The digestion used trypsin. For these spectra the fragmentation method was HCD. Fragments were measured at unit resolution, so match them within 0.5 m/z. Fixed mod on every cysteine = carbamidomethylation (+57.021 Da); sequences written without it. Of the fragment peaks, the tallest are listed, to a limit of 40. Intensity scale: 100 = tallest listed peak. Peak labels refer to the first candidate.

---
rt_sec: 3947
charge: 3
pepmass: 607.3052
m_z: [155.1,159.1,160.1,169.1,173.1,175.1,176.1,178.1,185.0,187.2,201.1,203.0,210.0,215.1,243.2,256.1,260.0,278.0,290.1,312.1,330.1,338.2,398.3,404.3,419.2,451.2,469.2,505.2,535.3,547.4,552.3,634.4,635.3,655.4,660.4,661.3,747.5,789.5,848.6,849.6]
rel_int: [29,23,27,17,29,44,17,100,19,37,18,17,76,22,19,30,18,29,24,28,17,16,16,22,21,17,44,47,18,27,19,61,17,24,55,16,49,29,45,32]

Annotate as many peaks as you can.
175.1 is y1 +R, 404.3 is y4 +ASA, 505.2 is y5 +T, 634.4 is y6 +E, 747.5 is y7 +L, 848.6 is y8 +T, 185.0 is b2 +SP, 256.1 is b3 +A, 398.3 is b5 +AA, 469.2 is b6 +A, 655.4 is b7 +W, 451.2 is b6-H2O, 159.1 is imm. W, 635.3 is y6 isotope

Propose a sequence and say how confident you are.
* SPAAAAWPGYTLETASAR (firm, 99%)

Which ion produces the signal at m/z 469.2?
The peak at m/z 469.2 is the ion b6, which here means the first 6 residues (SPAAAA), charge 1+.

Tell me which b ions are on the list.
b2, b3, b5, b6 and b7.

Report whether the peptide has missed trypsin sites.
Missed sites: 0.